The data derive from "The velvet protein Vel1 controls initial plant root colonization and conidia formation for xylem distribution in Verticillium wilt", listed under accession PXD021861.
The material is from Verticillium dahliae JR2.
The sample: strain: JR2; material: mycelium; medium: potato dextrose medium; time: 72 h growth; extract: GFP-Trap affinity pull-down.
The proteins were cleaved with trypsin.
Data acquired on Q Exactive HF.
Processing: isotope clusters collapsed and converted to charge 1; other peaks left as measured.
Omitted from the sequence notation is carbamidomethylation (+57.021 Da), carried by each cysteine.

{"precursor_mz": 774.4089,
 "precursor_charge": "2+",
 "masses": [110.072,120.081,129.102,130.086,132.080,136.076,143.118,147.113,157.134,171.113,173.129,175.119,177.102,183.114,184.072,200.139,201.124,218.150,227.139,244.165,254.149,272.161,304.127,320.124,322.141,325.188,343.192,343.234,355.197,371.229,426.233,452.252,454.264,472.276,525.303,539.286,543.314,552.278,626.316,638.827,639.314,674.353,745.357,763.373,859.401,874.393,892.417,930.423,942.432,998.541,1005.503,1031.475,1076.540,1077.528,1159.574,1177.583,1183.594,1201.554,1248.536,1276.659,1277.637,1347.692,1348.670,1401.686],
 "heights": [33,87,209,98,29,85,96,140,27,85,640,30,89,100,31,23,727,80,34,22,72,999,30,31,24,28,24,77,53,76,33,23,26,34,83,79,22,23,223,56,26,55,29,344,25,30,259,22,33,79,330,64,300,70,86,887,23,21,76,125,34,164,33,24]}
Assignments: 110.072 (immonium H), 120.081 (immonium F), 129.102 (y1-H2O+), 130.086 (y1-NH3+), 143.118 (int AV-CO), 147.113 (y1+), 171.113 (int AV), 173.129 (a2+), 183.114 (b2-H2O+), 200.139 (y2-H2O+), 201.124 (b2+), 218.150 (y2+), 244.165 (a3+), 254.149 (b3-H2O+), 272.161 (b3+), 304.127 (int SSF-H2O), 322.141 (int SSF), 343.234 (a4+), 371.229 (b4+), 452.252 (y4+), 454.264 (b5-H2O+), 472.276 (b5+), 525.303 (b6-H2O+), 539.286 (y5+), 543.314 (b6+), 626.316 (y6+), 638.827 (y12++), 674.353 (y13++), 745.357 (y7-H2O+), 763.373 (y7+), 892.417 (y8+), 1005.503 (y9+), 1076.540 (y10+), 1159.574 (y11-H2O+), 1177.583 (y11+), 1183.594 (b12+), 1276.659 (y12+), 1347.692 (y13+)
Assignment: SLAVTALEHSSSFAK - 0.99
Modified residues: none
Elemental formula: C68H110N18O23
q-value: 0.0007
Organism: Verticillium dahliae
Specificity: one end was not made by the enzyme
Residues whose order the peaks leave open: S1-L2